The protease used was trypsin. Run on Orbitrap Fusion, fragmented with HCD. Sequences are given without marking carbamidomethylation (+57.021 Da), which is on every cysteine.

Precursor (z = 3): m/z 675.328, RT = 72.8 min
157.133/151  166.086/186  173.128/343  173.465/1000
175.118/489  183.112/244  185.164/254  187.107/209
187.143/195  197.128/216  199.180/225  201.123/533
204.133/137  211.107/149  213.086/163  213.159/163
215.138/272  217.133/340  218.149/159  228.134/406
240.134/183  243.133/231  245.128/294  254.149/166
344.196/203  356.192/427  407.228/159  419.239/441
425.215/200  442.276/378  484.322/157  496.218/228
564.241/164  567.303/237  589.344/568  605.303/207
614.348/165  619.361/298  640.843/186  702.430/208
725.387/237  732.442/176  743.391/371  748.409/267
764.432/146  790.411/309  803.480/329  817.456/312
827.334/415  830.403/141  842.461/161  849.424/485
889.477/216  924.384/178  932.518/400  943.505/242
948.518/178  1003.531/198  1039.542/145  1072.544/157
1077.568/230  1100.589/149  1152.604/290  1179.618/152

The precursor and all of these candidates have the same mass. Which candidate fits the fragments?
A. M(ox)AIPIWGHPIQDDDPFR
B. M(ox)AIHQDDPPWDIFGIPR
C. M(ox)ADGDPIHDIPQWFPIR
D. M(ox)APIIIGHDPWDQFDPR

B, that is, M(ox)AIHQDDPPWDIFGIPR. b and y ions that find a matching peak: 2 for A, 9 for B, 2 for C and 1 for D.

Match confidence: 98%
Assignments:
mz,ion
175.12,y1
442.28,y4
589.34,y5
702.43,y6
817.46,y7
827.33,b7
924.38,b8
1003.53,y8
1100.59,y9
1179.62,y10-H2O